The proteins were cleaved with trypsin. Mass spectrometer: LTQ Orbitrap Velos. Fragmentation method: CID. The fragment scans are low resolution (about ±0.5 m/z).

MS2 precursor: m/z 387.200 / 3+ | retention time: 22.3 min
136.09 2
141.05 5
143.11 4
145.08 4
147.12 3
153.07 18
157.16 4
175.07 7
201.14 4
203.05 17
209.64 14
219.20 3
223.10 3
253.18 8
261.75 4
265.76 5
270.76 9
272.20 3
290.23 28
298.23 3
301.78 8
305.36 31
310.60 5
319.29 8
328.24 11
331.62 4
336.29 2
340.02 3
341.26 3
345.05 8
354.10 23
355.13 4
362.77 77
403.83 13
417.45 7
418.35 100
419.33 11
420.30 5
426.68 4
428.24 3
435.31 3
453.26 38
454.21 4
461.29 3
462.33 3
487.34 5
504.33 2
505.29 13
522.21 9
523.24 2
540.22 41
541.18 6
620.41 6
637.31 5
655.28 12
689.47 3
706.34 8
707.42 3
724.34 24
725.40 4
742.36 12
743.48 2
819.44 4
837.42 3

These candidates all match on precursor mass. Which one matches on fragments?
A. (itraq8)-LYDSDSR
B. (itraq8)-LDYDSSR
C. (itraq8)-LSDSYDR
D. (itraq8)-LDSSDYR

C

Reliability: secure
Marked peaks:
- imm Y, 136.09
- y1-H2O, 157.16
- y1, 175.07
- b1++, 209.64
- y4++, 270.76
- y2-H2O, 272.20
- y2, 290.23
- y5-H2O++, 319.29
- y5++, 328.24
- b4++, 354.10
- y6-H2O++, 362.77
- b1, 418.35
- b1 M+1, 419.33
- y3, 453.26
- y3 M+1, 454.21
- b2-H2O, 487.34
- b2, 505.29
- y4, 540.22
- y4 M+1, 541.18
- b3, 620.41
- y5-H2O, 637.31
- y5, 655.28
- y6-H2O, 724.34
- y6-H2O M+1, 725.40
- y6, 742.36
- y6 M+1, 743.48